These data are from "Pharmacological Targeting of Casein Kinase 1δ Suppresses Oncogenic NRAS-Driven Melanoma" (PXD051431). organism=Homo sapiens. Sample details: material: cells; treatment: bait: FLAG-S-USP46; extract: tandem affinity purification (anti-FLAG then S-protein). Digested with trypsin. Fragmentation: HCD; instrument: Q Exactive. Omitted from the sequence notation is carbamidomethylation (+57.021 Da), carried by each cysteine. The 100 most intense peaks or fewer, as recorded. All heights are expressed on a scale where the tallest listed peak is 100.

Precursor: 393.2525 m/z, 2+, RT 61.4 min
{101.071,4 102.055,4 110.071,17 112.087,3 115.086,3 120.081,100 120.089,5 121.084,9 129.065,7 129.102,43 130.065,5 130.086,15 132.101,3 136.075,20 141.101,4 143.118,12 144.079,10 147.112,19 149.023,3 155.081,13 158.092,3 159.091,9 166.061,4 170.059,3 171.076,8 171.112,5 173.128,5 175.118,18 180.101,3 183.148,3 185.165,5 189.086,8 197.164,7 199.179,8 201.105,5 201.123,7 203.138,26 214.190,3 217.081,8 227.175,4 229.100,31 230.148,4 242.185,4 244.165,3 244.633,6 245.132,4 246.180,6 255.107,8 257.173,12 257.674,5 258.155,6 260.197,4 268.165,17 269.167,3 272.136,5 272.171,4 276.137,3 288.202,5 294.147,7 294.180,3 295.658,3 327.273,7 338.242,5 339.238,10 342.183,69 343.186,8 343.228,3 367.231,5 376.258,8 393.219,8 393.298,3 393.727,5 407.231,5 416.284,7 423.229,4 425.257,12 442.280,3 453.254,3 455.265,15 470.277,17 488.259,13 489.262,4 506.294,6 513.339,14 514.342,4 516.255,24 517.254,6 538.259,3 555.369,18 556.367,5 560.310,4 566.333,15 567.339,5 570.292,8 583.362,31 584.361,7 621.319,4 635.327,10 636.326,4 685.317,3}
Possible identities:
1) KLPMILA (uncertain)
Neutral mass: 784.490 Da
Labelled peaks: 583.36 b(5), 203.14 y(2), 555.37 a(5), 470.28 b(4), 566.33 b(5)-NH3, 339.24 b(3), 584.36 b(5)+i, 556.37 a(5)+i, 567.34 b(5)-NH3+i, 242.19 b(2), 214.19 a(2), 442.28 a(4), 453.25 b(4)-NH3